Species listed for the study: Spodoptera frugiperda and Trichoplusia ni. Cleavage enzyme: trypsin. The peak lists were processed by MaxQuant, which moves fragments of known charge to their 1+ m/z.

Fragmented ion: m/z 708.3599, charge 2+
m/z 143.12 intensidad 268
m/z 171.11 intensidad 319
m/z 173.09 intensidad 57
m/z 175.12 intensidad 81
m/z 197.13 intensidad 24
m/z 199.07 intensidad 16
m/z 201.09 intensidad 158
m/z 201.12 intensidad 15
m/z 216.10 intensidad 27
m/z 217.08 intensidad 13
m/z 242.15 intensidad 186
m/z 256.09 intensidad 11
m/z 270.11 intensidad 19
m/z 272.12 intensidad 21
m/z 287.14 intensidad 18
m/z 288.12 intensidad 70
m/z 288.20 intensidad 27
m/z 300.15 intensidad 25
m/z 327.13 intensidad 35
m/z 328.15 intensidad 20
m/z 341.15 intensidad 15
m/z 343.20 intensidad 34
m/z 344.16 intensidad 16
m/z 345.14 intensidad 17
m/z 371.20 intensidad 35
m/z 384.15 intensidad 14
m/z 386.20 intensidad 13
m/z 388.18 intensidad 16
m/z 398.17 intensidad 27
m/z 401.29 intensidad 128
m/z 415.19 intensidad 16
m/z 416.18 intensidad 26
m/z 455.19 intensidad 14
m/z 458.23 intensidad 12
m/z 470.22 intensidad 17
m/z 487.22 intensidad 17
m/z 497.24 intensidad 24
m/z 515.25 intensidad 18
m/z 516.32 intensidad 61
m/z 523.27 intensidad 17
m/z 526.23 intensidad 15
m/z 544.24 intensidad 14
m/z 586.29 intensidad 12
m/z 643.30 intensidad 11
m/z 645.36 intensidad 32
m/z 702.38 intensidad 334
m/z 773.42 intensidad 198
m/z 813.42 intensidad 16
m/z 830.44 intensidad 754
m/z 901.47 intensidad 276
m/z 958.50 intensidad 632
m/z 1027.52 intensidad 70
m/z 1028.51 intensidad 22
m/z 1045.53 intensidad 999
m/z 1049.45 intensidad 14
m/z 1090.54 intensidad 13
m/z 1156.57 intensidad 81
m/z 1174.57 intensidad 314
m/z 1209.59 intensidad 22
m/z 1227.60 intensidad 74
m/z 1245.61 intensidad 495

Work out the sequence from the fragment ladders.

Precursor m/z 708.3599 at 2+ works out to 1414.705 Da neutral mass.

y series, read from the C-terminus, beginning at water plus a proton (19.018):
y1 175.12: +156.10 = R
y2 288.20: +113.08 = L/I
y3 401.29: +113.09 = L/I
y4 516.32: +115.03 = D
y5 645.36: +129.04 = E
y6 702.38: +57.02 = G
y7 773.42: +71.04 = A
y8 830.44: +57.02 = G
y9 901.47: +71.03 = A
y10 958.50: +57.03 = G
y11 1045.53: +87.03 = S
y12 1174.57: +129.04 = E
y13 1245.61: +71.04 = A
Difference between MH+ and the last y ion: 170.10 = a mass that would fit A + V, or G + L/I

b series, N-terminal residue first, counted from a proton (1.007):
b2 171.11: +170.10 = a mass that would fit A + V, or G + L/I
b3 242.15: +71.04 = A
b4 371.20: +129.05 = E
b5 458.23: +87.03 = S
b6 515.25: +57.02 = G
b7 586.29: +71.04 = A
b8 643.30: +57.01 = G

So far the sequence reads [170.10 Da]AESGAGAGEDLLR, with masses in place of the unread parts. L = Leu or Ile.

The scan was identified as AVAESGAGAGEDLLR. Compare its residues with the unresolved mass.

The gap of 170.10 is AV, calculated 170.106.
Total: 1414.705 Da calculated, 1414.705 Da from the precursor.

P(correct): 0.99
Ions assigned: y1 = 175.12; y2 = 288.20; y3 = 401.29; y4 = 516.32; y5 = 645.36; y6 = 702.38; y7 = 773.42; y8 = 830.44; y9 = 901.47; y10 = 958.50; y11 = 1045.53; y11(2+) = 523.27; y12 = 1174.57; y13 = 1245.61; b2 = 171.11; b3 = 242.15; b4 = 371.20; b5 = 458.23; b6 = 515.25; b7 = 586.29; b8 = 643.30; y8-NH3 = 813.42; y11-H2O = 1027.52; y11-NH3 = 1028.51; y12-H2O = 1156.57; y13-H2O = 1227.60; b6-H2O = 497.24; a2 = 143.12; a4 = 343.20; int(AE-CO) = 173.09; int(ES-H2O) = 199.07; int(AE) = 201.09; int(SGA) = 216.10; int(ES) = 217.08; int(AES-H2O) = 270.11; int(AES) = 288.12; int(VAE) = 300.15; int(AESG) = 345.14